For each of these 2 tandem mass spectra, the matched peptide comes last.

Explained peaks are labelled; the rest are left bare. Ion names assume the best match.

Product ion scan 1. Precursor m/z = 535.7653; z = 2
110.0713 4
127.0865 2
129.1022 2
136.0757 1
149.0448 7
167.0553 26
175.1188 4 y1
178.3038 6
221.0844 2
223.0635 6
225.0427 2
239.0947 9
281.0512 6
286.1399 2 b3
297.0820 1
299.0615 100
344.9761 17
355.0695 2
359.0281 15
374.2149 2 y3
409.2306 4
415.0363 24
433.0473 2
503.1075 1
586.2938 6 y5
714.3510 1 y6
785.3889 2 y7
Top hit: ADVAQPDQAR, probability 90%
Precursor error: +0.8 ppm
Explained intensity: 6%
Cleavages seen: 5 of 9
Order taken from the database: A1-V3, P6-D7, Q8-A9

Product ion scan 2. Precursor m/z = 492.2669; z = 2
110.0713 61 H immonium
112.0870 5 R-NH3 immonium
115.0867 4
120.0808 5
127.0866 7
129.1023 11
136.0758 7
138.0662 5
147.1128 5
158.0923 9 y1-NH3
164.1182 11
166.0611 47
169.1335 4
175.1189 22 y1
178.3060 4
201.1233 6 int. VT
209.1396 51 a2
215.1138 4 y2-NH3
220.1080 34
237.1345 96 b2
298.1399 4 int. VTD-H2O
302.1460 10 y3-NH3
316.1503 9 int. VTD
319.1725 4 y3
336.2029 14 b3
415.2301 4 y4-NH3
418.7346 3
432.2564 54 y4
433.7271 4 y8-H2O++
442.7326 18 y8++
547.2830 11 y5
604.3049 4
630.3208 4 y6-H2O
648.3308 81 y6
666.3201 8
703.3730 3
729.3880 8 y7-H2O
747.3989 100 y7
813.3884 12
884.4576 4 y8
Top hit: VHVTDLSGR, probability 99%
Precursor error: -0.4 ppm
Explained intensity: 77%
Cleavages seen: 7 of 8
Order taken from the database: S7-G8

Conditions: Taxonomy: Scylla paramamosain. Digestion enzyme: trypsin. Precursors were fragmented using HCD; instrument: Orbitrap Fusion Lumos.